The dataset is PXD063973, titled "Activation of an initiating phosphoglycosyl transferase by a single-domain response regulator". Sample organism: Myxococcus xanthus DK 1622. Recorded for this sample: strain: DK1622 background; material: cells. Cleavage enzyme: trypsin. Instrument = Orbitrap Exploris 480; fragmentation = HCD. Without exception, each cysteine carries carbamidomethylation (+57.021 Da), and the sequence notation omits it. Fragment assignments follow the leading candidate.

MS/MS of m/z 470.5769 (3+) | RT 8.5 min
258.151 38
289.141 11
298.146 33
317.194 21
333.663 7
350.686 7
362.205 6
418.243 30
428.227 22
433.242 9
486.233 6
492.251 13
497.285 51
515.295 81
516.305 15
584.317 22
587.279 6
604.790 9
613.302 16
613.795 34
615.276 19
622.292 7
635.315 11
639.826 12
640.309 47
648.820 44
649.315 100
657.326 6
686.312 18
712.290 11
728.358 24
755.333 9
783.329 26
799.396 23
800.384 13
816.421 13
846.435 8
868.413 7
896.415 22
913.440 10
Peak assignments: y4 (362.205) | y5 +A (433.242) | y9 (846.435) | y10²⁺ +H (492.251) | y12²⁺ +AL (584.317) | y13-NH3²⁺ (639.826)
Interpretation: GGQALHGEVQASGAK [probable]
Mods: none; Theoretical neutral mass: 1408.7059 Da; Precursor mass error: +2.1 ppm; Explained intensity: 8%; Bond coverage: 5 of 14; Source protein: UDP-N-acetylglucosamine 1-carboxyvinyltransferase (murA, Q1D2Q7); Protein positions: 8-22; Taxon: Myxococcus xanthus; Order not fixed by the main ion series: G1-Q3, A4-L5, G7-Q10, S12-K15